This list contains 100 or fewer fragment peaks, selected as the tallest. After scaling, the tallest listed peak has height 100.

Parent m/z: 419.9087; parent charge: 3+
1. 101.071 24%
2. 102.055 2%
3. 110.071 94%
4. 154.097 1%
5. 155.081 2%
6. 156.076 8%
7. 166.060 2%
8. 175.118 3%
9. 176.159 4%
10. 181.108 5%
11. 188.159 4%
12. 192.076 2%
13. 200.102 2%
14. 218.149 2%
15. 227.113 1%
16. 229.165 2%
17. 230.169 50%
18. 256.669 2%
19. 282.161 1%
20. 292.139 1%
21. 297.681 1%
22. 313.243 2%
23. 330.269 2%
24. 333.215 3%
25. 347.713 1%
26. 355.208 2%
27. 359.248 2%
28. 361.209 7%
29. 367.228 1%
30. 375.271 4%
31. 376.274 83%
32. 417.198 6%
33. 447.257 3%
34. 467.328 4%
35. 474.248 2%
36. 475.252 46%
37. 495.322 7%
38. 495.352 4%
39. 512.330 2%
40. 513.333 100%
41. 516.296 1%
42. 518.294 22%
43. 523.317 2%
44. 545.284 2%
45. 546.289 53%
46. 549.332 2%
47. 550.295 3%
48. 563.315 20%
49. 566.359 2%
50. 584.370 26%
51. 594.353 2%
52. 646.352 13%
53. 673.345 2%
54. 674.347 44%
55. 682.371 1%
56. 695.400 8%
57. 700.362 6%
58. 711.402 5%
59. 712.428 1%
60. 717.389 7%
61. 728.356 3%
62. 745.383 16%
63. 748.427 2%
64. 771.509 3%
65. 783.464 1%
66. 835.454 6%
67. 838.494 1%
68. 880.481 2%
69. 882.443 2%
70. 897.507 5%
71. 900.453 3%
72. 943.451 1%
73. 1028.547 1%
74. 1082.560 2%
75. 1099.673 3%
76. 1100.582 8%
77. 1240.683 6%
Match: (+229.16)-MGGAQAHK(+229.16), confident, 99%
Modifications: a TMT 6/10/11-plex tag on the N-terminus and a TMT 6/10/11-plex tag on K8; Calculated monoisotopic mass: 1256.7065 Da; Precursor mass error: -1.8 ppm; Intensity explained: 80%; Bond coverage: 6 of 7; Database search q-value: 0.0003; Protein match: Coiled-coil domain-containing protein 93 (NEMVEDRAFT_v1g90329, A7RQW5); Location: 294-301; Species: Nematostella vectensis; Residues whose order the peaks leave open: none
Peak identities: y2 513.33, immonium H 110.07, y1 376.27, b4 546.29, intact tag 230.17, b3 475.25, b5 674.35, y3 584.37, immonium Q 101.07, a4 518.29, b6 745.38, a5 646.35, y4-NH3 695.40, y2-H2O 495.32, a6 717.39, b1 361.21, y7 897.51, b6-NH3 728.36, a1 333.22, a3 447.26, int AQ 200.10, b7 882.44, y1-NH3 359.25, y7-NH3 880.48, y3-H2O 566.36, y5 783.46, y4 712.43

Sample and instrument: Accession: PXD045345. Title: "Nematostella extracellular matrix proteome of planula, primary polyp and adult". Sample origin: Nematostella vectensis. Conditions of this sample: material: decellularized mesoglea (extracellular matrix). The enzyme used for digestion was trypsin. The experiment used Q Exactive as its mass spectrometer.